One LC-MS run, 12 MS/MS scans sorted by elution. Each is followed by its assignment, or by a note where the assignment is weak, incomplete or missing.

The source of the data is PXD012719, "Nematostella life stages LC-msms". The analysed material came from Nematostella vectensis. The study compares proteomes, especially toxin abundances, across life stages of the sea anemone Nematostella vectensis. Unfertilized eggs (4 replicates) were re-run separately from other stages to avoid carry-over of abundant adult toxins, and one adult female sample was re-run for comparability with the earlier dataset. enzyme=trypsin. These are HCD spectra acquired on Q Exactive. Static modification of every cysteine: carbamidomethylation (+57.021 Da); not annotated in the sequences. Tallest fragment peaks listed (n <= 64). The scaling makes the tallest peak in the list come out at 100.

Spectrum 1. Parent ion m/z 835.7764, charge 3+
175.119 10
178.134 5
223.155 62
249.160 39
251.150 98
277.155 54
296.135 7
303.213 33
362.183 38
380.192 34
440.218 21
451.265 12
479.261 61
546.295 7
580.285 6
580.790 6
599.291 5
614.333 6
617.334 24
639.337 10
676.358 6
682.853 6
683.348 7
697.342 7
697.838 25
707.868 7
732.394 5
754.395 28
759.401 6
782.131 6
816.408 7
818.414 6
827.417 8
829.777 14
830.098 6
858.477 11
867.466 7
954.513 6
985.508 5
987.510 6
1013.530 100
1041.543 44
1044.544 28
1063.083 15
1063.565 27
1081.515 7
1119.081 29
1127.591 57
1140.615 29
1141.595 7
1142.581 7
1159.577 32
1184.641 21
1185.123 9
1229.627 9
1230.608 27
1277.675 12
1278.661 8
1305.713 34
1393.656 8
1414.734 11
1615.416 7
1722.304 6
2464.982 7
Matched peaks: y20^2+ (1013.53), b2 (251.15), a2 (223.16), b4 (479.26), y22^2+ (1127.59), y10 (1041.54), b3-18 (362.18), b3 (380.19), y11 (1140.62), y22-17^2+ (1119.08), y7 (754.40), y6 (617.33), y21^2+ (1063.08), p-17^3+ (829.78), a4 (451.27), y12 (1277.68), y13 (1414.73), y1 (175.12), y12^2+ (639.34), y13^2+ (707.87), y8 (867.47), y9 (954.51), b12^2+ (614.33), b13^2+ (682.85), b14^2+ (732.39)
Top hit: HLEVPSGGISLHHVSSIHGSAINR with an M+1 precursor, very strong
Modifications: none
Bonds covered: 12 of 23
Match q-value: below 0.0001
Protein: Phytanoyl-CoA dioxygenase (NEMVEDRAFT_v1g238707, A7RJA0)
Taxon: Nematostella vectensis
Order taken from the database: H1-L2, P5-L11, G19-N23

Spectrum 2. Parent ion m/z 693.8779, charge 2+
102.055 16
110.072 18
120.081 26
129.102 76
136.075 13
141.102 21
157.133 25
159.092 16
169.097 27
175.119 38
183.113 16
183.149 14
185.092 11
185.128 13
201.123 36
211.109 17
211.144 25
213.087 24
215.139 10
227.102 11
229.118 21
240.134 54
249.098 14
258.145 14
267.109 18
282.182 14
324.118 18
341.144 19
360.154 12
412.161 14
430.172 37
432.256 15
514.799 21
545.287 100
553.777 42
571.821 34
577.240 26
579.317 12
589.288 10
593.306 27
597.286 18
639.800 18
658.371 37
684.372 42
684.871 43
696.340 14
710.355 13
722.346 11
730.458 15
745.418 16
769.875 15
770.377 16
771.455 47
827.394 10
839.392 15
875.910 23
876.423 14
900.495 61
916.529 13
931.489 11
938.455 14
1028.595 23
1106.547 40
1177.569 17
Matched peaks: y4 (545.29), y7 (900.50), y6 (771.46), p-18^2+ iso1 (684.87), p-18^2+ (684.37), y1 (175.12), y5 (658.37), a2 (201.12), y8 (1028.60), b2 (229.12), y8^2+ (514.80), b5-18 (597.29), b2-18 (211.11), a1 (102.06), y9^2+ (579.32)
Top hit: EVEKELLPCLR with an M+1 precursor, very strong
Modifications: only the fixed ones
Bonds covered: 7 of 10
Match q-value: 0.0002
Protein: NADP-dependent oxidoreductase domain-containing protein (NEMVEDRAFT_v1g166341, A7S4K0)
Taxon: Nematostella vectensis
Order taken from the database: E1-V2, P8-L10

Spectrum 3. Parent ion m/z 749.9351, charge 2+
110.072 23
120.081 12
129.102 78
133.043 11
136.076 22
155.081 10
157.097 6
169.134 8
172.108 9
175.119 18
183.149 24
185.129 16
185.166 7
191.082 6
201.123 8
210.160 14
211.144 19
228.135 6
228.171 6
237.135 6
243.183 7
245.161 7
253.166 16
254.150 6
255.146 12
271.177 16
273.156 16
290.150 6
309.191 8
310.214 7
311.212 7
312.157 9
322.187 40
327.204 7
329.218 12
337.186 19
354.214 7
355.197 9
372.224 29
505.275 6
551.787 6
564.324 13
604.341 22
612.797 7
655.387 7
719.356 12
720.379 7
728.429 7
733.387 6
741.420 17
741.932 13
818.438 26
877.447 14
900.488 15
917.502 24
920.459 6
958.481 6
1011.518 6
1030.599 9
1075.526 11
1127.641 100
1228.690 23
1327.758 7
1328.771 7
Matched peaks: y10 (1127.64), b3 (372.22), y7 (818.44), internal PI-28 (183.15), y8 (917.50), y11 (1228.69), y5 (604.34), internal PI (211.14), y1 (175.12), p-17^2+ (741.42), b2 (271.18), b2-18 (253.17), y10^2+ (564.32), b3-17 (355.20), b1 (172.11), internal VT (201.12), internal PIV (310.21), a2 (243.18), y12 iso1 (1328.77), b3-18 (354.21), y12 (1327.76), y4 (505.28), b2-17 (254.15)
Top hit: [Carbamyl]-KVTPIVVDVTQTR, strong
Modifications: carbamylation on the N-terminus
Error: +2.8 ppm
Bonds covered: 8 of 12
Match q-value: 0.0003
Protein: Proteasome subunit beta (NEMVEDRAFT_v1g127396, A7SQB6)
Taxon: Nematostella vectensis
Order taken from the database: P4-I5, V7-D8, T10-T12

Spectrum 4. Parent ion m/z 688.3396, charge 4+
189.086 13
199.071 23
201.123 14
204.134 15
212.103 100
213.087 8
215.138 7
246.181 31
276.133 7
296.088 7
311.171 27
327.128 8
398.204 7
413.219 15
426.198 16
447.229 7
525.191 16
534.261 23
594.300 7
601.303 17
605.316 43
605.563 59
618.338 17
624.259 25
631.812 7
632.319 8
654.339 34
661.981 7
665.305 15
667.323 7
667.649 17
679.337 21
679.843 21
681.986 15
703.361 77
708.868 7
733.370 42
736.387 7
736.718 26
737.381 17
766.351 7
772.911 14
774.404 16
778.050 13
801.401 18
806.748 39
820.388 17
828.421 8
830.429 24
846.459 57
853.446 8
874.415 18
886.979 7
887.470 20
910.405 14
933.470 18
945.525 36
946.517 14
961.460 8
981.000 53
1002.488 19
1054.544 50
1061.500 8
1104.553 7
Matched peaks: internal PN (212.10), y18^3+ (703.36), y21^4+ iso1 (605.56), y7 (846.46), y17^2+ (981.00), y18^2+ (1054.54), y21^4+ (605.32), y6 (733.37), y21^3+ (806.75), y8 (945.53), y17^3+ (654.34), y2 (246.18), internal PNV (311.17), y19^3+ iso1 (736.72), b6-18 (624.26), y14^2+ (830.43), b2-18 (199.07), internal DPNV (426.20), b5-18 (525.19), y20^3+ (774.40), y13^2+ (772.91), a2 (189.09), internal DP (213.09), internal DPN (327.13), y5 (632.32), y15^2+ (886.98), internal LT (215.14), y19^3+ (736.39), y12^2+ (708.87)
Top hit: ESDPNVFGMIDKNNDKVLTQEEVK with an M+1 precursor, very strong
Modifications: none
Bonds covered: 14 of 23
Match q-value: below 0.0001
Protein: peptidylprolyl isomerase (NEMVEDRAFT_v1g236459, A7RLX5)
Taxon: Nematostella vectensis
Order taken from the database: E1-D3, G8-M9, N13-K16, Q20-E22, V23-K24

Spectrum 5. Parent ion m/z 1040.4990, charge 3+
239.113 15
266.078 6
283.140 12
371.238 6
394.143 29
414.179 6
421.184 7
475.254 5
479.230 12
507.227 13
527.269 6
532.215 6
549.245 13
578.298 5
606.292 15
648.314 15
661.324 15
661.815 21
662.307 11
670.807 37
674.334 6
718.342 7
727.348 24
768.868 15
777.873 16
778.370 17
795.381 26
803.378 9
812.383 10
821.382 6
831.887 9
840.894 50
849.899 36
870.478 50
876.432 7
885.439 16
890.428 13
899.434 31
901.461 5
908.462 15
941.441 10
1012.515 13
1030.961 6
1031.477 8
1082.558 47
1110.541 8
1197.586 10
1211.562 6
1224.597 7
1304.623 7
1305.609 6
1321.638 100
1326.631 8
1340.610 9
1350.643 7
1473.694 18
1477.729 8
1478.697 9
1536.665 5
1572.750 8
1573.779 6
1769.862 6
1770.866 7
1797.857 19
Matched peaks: y11 (1321.64), b16-18^2+ (840.89), b12^2+ (670.81), b16^2+ (849.90), b17^2+ (899.43), y6 (795.38), b13^2+ (727.35), b17 (1797.86), b14^2+ iso1 (778.37), b14^2+ (777.87), y11^2+ (661.32), y5 (648.31), b2 (239.11), b14-18^2+ (768.87), y7 (908.46), b11^2+ (606.29), b17-18^2+ (890.43), y4 (549.25), internal PNA (283.14), b15-18^2+ (812.38), b12 (1340.61), y9 (1110.54), y13 (1477.73), y3 (421.18), y11-17 (1304.62), y10 (1224.60), b13-18^2+ (718.34), a17 iso1 (1770.87), internal PNAM (414.18), y4-17 (532.22), b11 (1211.56), a17 (1769.86), b15^2+ (821.38), internal PNAMIF (674.33)
Top hit: HTISDRDGESIELTSGVPNAMIFVQNCK with an M+1 precursor, strong
Modifications: only the fixed ones
Bonds covered: 15 of 27
Protein: C-CAP/cofactor C-like domain-containing protein (NEMVEDRAFT_v1g242688, A7S3Z2)
Taxon: Nematostella vectensis
Order taken from the database: H1-T2, I3-I11, A20-M21, N26-K28

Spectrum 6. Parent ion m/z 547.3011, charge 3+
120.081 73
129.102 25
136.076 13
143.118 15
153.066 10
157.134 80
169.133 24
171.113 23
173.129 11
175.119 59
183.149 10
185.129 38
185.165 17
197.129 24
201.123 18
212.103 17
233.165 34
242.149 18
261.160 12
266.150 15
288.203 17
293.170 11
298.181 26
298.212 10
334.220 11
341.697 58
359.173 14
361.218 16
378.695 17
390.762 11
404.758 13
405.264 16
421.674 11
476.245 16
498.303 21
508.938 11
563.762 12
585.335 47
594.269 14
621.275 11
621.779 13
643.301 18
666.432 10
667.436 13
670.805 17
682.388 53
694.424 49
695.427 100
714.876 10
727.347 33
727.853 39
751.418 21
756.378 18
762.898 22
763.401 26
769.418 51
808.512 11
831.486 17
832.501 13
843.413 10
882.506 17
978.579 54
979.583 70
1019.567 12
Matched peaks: imm F (120.08), y1 (175.12), y6^2+ (341.70), y6 (682.39), y7 (769.42), y5 (585.34), y13^2+ iso1 (763.40), y13^2+ (762.90), y7-18 (751.42), internal PNFFH (643.30), b6 (756.38), y8 (882.51), b6^2+ (378.70), internal PPA (266.15), internal PNF (359.17), y9 (1019.57), y13^3+ (508.94), y5^2+ (293.17), a2 (183.15)
Top hit: IPNFFHLSPPAIER with an M+2 precursor, very strong
Modifications: none
Bonds covered: 7 of 13
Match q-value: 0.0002
Order taken from the database: P2-F5, P10-E13

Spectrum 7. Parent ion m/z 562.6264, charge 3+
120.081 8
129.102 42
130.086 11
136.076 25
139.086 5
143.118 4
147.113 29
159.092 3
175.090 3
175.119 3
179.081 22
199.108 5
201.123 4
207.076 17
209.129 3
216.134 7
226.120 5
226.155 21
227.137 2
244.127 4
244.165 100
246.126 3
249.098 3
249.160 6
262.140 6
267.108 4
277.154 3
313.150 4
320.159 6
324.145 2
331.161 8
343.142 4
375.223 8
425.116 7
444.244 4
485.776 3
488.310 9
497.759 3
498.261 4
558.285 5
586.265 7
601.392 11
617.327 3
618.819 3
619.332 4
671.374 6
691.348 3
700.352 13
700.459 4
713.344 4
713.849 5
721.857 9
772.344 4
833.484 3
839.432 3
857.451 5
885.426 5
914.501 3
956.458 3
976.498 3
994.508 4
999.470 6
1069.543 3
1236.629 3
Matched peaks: y2 (244.17), y1-18 (129.10), y1 (147.11), imm Y (136.08), a1 (179.08), y2-18 (226.16), b1 (207.08), y1-17 (130.09), b11^2+ (721.86), internal SKD (331.16), internal SK (216.13), b4 (586.27), b7 (999.47), b2 (320.16), b11-17^2+ iso1 (713.85), b6 (885.43), b11-17^2+ (713.34), y10^2+ (619.33), b5 (772.34), internal KD (244.13), internal SKD-18 (313.15), internal LS (201.12), internal EH (267.11), internal LSKD (444.24), imm W (159.09), internal EH-18 (249.10), internal HW (324.15), y2-17 (227.14)
Top hit: [Carbamyl]-YLEHWLNLSKDPK, strong
Modifications: carbamylation on the N-terminus
Error: +0.0 ppm
Bonds covered: 9 of 12
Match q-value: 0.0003
Protein: phosphoenolpyruvate carboxykinase (GTP) (NEMVEDRAFT_v1g166166, A7S416)
Taxon: Nematostella vectensis
Order taken from the database: L8-D11

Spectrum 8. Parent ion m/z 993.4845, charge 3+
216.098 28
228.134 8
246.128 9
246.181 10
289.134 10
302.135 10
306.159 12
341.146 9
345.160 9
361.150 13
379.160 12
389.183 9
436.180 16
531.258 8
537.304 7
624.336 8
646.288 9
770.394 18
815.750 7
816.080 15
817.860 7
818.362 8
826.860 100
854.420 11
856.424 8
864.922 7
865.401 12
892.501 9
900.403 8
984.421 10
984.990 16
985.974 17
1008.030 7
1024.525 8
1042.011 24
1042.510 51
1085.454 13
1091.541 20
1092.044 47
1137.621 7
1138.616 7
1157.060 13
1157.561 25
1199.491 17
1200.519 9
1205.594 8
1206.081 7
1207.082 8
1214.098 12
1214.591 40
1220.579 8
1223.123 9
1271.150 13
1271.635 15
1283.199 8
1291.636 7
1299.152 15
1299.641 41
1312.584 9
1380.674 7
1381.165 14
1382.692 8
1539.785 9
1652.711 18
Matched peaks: y19^2+ iso1 (1042.51), y20^2+ iso1 (1092.04), y22^2+ iso1 (1214.59), b2 (216.10), y21^2+ iso1 (1157.56), y19^2+ (1042.01), y20^2+ (1091.54), y13^2+ (770.39), b4 (436.18), y18^2+ (984.99), y24^2+ (1299.15), y25^2+ iso1 (1381.17), b3-18 (361.15), y21^2+ (1157.06), y22^2+ (1214.10), b3 (379.16), y7 (854.42), y2 (246.18), b6-17 (646.29), y13 (1539.79), internal NMV (345.16), y9 (1024.53), b5-18 (531.26), y5 (624.34), y22-17^2+ (1205.59), y15^2+ (856.42), y25^2+ (1380.67), y4 (537.30), y10 iso1 (1138.62), y10 (1137.62)
Top hit: NTYGLNMVNGTVGDMRDLGITESYQVK with an M+3 precursor, moderate; else NTYGLNMVN[Deamidated]GTVGDMRDLGITESYQVK with an M+2 precursor, very weak
The extra dalton could be deamidation or an isotope peak.

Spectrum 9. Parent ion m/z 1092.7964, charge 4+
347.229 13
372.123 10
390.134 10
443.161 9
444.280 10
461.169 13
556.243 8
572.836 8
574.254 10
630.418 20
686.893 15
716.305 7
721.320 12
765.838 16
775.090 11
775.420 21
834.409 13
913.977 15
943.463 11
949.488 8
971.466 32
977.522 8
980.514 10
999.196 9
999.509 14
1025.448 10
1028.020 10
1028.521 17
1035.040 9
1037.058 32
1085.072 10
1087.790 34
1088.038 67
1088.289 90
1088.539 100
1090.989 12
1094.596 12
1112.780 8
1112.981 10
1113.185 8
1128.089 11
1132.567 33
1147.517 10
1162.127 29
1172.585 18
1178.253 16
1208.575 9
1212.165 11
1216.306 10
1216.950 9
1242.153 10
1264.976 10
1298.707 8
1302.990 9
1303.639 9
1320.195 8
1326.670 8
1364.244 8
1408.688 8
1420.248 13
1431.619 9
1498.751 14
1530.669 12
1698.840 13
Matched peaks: p-17^4+ iso2 (1088.54), p-17^4+ iso1 (1088.29), p-17^4+ (1088.04), p-18^4+ (1087.79), y30^3+ (1132.57), b8 (971.47), y18^2+ (1037.06), y20^2+ (1162.13), y20^3+ iso1 (775.42), y6 (630.42), y31^3+ (1178.25), y12^2+ (686.89), b4 (461.17), y3 (347.23), b7 (834.41), b19^2+ (1090.99), b6 (721.32), y20^3+ (775.09), y33^3+ (1264.98), b5 (574.25), b3 (390.13), b20^2+ (1147.52), y17^2+ (980.51), b3-18 (372.12), b4-18 (443.16), b5-18 (556.24), y10^2+ (572.84)
Top hit: EEMAIFLHPESSPEMSEVHILETIEDIDRDKDGLISLK with an M+2 precursor, strong
Modifications: none
Bonds covered: 14 of 37
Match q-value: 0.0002
Protein: Reticulocalbin-3 (NEMVEDRAFT_v1g190767, A7SKE6)
Taxon: Nematostella vectensis
Order taken from the database: E1-M3, P9-V18, E22-D26, I27-D28, R29-D32, G33-I35, S36-K38

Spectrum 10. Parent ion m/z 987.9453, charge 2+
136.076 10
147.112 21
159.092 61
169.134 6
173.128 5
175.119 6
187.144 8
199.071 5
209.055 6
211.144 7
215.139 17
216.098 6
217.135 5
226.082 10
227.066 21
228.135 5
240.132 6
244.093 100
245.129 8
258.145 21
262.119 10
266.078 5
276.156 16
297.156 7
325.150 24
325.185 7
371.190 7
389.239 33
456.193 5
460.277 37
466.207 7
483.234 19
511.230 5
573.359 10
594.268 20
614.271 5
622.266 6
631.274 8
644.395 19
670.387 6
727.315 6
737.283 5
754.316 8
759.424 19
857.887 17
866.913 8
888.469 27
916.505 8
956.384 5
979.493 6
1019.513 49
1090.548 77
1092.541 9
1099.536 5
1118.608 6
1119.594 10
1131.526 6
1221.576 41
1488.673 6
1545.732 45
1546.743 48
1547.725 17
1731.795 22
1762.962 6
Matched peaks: b2 (244.09), y10 (1090.55), imm W (159.09), y9 (1019.51), y15 iso1 (1546.74), y15 (1545.73), y11 (1221.58), y4 (460.28), y3 (389.24), y8 (888.47), internal GN[Ammonia-loss]GL (325.15), y16 (1731.80), y1 (147.11), b2-17 (227.07), y2-18 (258.15), y6 (644.40), y7 (759.42), y16-17^2+ (857.89), y2 (276.16), b2-18 (226.08), y5 (573.36), internal LM (245.13), b7 (754.32), internal DALA (371.19), a2 (216.10), internal LM-28 (217.14), b9 (956.38), b7-17 (737.28)
Top hit: DQWGN[Ammonia-loss]GLMAMEDALALEK, moderate

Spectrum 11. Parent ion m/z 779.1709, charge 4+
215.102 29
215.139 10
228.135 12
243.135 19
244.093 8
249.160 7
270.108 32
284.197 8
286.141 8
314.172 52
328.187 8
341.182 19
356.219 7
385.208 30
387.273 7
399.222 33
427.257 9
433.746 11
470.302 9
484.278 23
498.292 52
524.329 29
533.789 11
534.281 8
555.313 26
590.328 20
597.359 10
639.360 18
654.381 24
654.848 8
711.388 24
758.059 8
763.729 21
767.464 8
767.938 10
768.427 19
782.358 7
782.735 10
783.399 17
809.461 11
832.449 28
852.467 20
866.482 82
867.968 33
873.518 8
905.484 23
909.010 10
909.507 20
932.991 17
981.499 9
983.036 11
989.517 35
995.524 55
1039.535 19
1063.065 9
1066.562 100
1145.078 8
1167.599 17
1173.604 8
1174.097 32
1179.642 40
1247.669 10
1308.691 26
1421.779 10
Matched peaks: y10 (1066.56), y8 (866.48), y9 (995.52), b5 (498.29), b3 (314.17), y11 (1179.64), y18^2+ (989.52), internal DVIA (399.22), y16^2+ (867.97), y22^2+ iso1 (1174.10), internal GPD (270.11), y4 (524.33), b2 (215.10), y15^2+ (832.45), y15^3+ (555.31), y12 (1308.69), b7 (654.38), y13^2+ (711.39), y21^3+ (763.73), y11^2+ (590.33), internal EL (243.14), y5 (639.36), internal AVG (228.14), y8^2+ (433.75), y10^2+ (533.79), y7 (809.46), y13 (1421.78), y22^3+ (782.74), b6 (597.36), internal EL-28 (215.14), y14^2+ (767.94), b4 (427.26), internal GLD (286.14), y22^2+ (1173.60), internal NE (244.09), internal DVI (328.19), y21^2+ (1145.08), y12^2+ (654.85), b8 (767.46), internal VIA (284.20), y3 (387.27), internal ELL (356.22)
Top hit: VDVIAVGIGPDVNEAELLEIAEGGLDHVIR with an M+1 precursor, very strong
Modifications: none
Bonds covered: 22 of 29
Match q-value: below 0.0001
Protein: Uncharacterized protein (NEMVEDRAFT_v1g247592, A7SV43)
Taxon: Nematostella vectensis
Order taken from the database: V1-D2, P10-V12, N13-E14, G24-L25, V28-R30

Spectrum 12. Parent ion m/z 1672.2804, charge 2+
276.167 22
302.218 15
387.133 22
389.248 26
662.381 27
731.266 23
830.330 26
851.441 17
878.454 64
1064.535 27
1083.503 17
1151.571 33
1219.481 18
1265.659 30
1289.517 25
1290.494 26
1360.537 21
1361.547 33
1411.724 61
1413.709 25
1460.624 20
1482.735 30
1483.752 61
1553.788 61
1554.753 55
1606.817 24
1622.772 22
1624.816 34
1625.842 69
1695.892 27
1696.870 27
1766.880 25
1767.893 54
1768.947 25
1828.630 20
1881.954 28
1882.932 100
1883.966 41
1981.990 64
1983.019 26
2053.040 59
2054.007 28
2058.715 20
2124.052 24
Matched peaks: y8 (878.45), y12 (1411.72), y14 (1553.79), y13 iso1 (1483.75), y17 iso1 (1767.89), y15 (1624.82), b12 iso1 (1361.55), y10 (1151.57), y13 (1482.74), y18 (1881.95), y6 (662.38), y16 (1695.89), y9 (1064.54), y3 (389.25), b7 (830.33), b11 (1289.52), y17 (1766.88), y15-18 (1606.82), internal PECTQD (731.27), internal PEC (387.13), y2 (276.17), b12 (1360.54)
Top hit: VPECTQDEMQAAVDAAAAAFLSWSESSVLTR with an M+3 precursor, very strong
Modifications: only the fixed ones
Bonds covered: 16 of 30
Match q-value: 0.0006
Protein: methylmalonate-semialdehyde dehydrogenase (CoA acylating) (NEMVEDRAFT_v1g177644, A7RGP1)
Taxon: Nematostella vectensis
Order taken from the database: V1-D7, E8-A11, F20-L21, S24-E25, S26-V28, T30-R31